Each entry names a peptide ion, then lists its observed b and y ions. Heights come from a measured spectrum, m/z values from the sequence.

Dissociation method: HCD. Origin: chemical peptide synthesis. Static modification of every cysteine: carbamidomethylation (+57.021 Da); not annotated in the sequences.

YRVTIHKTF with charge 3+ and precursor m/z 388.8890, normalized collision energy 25
166.086 549 y1
260.648 160 b4^2
266.648 589 y4^2
320.172 120 b2
323.190 70 y5^2
385.719 70 b6^2
395.229 250 y3
419.240 200 b3
449.767 939 b7^2
500.290 559 b8^2
501.298 90 y8^2
520.288 999 b4
532.288 729 y4
633.372 490 b5
645.372 80 y5
770.431 240 b6

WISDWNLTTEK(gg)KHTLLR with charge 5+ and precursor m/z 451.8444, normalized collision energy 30
175.119 160 y1
288.203 120 y2
300.171 250 b2
320.200 140 y5^2
380.228 40 y8^3
384.248 40 y6^2
387.203 50 b3
401.287 130 y3
413.910 300 y9^3
447.593 490 y10^3
485.288 280 y11^3
502.230 210 b4
502.335 350 y4
505.317 370 y7^2
523.302 60 y12^3
569.838 320 y8^2
620.362 999 y9^2
639.394 470 y5
670.886 749 y10^2
688.309 40 b5
727.428 50 y11^2
767.489 150 y6
802.352 70 b6
1009.627 30 y7

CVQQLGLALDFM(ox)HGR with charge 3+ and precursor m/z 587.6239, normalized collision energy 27
175.119 20 y1
260.106 549 b2
332.155 90 y5^2
369.199 80 y3
388.165 230 b3
389.669 90 y6^2
446.211 170 y7^2
481.729 230 y8^2
516.235 170 y4
538.271 80 y9^2
566.782 659 y10^2
629.308 100 b5
663.303 180 y5
686.329 140 b6
687.353 450 y12^2
751.383 999 y13^2
778.330 330 y6
799.413 60 b7
800.917 90 y14^2
870.450 80 b8
891.414 230 y7
962.451 220 y8
1075.535 30 y9
1098.561 10 b10
1132.557 100 y10
1245.641 60 y11

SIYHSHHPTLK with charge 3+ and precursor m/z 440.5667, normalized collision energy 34
147.113 509 y1
201.123 220 b2
229.652 150 y4^2
260.197 360 y2
298.182 170 y5^2
361.245 200 y3
410.227 140 y7^2
431.701 50 b7^2
458.297 999 y4
478.757 559 y8^2
501.246 130 b4
530.752 60 b9^2
560.288 440 y9^2
588.278 150 b5
595.356 210 y5
725.337 110 b6
732.415 180 y6
819.447 539 y7
862.395 90 b7
956.506 50 y8

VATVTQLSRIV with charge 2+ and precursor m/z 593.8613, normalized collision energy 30
118.086 80 y1
171.113 270 b2
231.170 160 y2
272.160 270 b3
358.227 20 y6^2
371.229 30 b4
387.271 90 y3
408.751 90 y7^2
472.277 30 b5
474.303 280 y4
478.780 50 b9^2
535.322 60 b10^2
587.388 340 y5
715.446 320 y6
816.494 999 y7
915.562 250 y8
956.552 100 b9
1016.610 300 y9
1069.636 30 b10
1087.647 100 y10

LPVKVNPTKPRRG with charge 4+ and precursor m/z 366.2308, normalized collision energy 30
211.144 20 b2
232.140 10 y2
271.168 40 y7^3
357.722 30 y6^2
384.904 100 y10^3
406.248 280 y7^2
417.926 120 y11^3
450.277 340 y12^3
463.270 210 y8^2
485.294 10 y4
512.804 579 y9^2
576.852 999 y10^2
626.386 400 y11^2
811.490 30 y7
925.533 10 y8

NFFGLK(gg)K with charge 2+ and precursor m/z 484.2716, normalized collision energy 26
147.113 50 y1
262.119 270 b2
353.716 40 y5^2
389.251 80 y2
409.187 130 b3
427.250 90 y6^2
466.208 10 b4
502.335 70 y3
559.356 509 y4
706.425 999 y5

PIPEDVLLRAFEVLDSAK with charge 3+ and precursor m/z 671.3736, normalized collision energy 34
147.113 60 y1
211.144 130 b2
218.150 40 y2
305.182 110 y3
420.209 50 y4
533.293 40 y5
624.851 10 y11^2
632.361 30 y6
681.393 30 y12^2
730.927 90 y13^2
761.404 10 y7
788.441 150 y14^2
852.962 120 y15^2
901.488 999 y16^2
958.030 20 y17^2
979.509 10 y9

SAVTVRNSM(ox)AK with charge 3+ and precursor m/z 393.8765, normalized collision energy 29
147.113 649 y1
159.076 280 b2
218.150 180 y2
258.145 30 b3
408.222 30 b8^2
411.219 70 y7^2
452.217 20 y4
461.742 639 y8^2
511.277 999 y9^2
546.795 220 y10^2
722.361 30 y6
821.430 40 y7
922.477 50 y8

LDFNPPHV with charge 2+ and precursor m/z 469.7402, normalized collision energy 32
225.129 10 y4^2
229.118 200 b2
255.145 240 y2
352.198 180 y3
376.187 20 b3
449.251 999 y4
563.294 100 y5
710.362 80 y6
825.389 130 y7

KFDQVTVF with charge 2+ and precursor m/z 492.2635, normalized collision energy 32
166.086 999 y1
260.132 20 b4^2
265.155 170 y2
276.171 40 b2
360.190 90 b6^2
391.198 60 b3
519.256 290 b4
618.325 180 b5
719.372 290 b6
818.441 150 b7

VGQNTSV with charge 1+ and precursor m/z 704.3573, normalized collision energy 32
157.097 180 b2
205.118 360 y2
285.156 999 b3
399.199 739 b4
500.246 559 b5
548.267 170 y5
587.278 400 b6
605.289 190 y6